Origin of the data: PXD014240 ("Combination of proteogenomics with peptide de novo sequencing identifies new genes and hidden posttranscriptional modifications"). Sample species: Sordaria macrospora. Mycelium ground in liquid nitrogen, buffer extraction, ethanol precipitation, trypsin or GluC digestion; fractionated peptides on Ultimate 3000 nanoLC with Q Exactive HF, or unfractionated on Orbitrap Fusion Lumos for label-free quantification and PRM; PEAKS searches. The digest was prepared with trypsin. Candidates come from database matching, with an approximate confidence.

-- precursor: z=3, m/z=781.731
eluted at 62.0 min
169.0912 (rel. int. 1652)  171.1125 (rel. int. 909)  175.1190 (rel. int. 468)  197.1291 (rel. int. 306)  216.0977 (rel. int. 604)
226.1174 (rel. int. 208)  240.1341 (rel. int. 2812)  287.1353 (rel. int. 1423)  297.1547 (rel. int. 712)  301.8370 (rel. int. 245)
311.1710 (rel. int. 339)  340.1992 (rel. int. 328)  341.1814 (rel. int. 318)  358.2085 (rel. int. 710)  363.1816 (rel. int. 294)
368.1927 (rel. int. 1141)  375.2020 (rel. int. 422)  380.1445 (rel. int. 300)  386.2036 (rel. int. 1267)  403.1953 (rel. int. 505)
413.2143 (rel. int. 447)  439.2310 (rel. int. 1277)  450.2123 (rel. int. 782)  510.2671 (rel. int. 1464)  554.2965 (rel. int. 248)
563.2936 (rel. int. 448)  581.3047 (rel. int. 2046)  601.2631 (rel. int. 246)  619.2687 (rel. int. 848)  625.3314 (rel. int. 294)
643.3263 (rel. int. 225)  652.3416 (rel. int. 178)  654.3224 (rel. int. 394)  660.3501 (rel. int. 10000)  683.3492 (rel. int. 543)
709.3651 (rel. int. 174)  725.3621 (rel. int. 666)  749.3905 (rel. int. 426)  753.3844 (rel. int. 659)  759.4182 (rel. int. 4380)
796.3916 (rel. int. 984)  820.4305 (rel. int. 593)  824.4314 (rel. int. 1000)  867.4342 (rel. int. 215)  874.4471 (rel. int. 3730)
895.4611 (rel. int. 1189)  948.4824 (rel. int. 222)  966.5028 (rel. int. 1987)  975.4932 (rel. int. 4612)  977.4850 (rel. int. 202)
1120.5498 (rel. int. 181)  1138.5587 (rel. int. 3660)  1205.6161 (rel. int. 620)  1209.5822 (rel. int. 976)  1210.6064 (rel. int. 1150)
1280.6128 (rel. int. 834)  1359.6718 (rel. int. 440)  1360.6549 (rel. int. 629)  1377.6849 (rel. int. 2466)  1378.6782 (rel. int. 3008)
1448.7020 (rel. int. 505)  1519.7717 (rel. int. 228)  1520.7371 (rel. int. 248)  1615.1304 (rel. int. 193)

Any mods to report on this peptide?
Modifications to report: none.

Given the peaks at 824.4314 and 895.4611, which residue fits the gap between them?
The step is 71.0297; alanine (A) has residue mass 71.0371 and matches it.

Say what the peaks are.
171.11: b2, 175.12: y1, 197.13: int. VP, 216.10: int. SGA, 226.12: int. GAP, 240.13: b3-H2O, 297.15: b4-H2O, 311.17: int. APAA, 358.21: a5, 363.18: y3, 368.19: b5-H2O, 380.14: int. YTD, 386.20: b5, 403.20: int. PAAY, 439.23: int. PAAGAA, 450.21: y4, 554.30: b7, 563.29: y5, 619.27: int. PAAYTD, 625.33: b8, 643.33: y6-NH3, 660.35: y6, 753.38: b10, 759.42: y7, 824.43: b11, 874.45: y8, 895.46: b12, 948.48: b13-H2O, 966.50: b13, 975.49: y9, 1120.55: y10-H2O, 1138.56: y10, 1205.62: b16, 1209.58: y11, 1359.67: y13-H2O, 1360.65: y13-NH3, 1377.68: y13, 1378.68: y13 13C, 1519.77: y15

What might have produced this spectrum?
#1 AVSGAPAAGAAAAPAAYTDVPISGMR	99%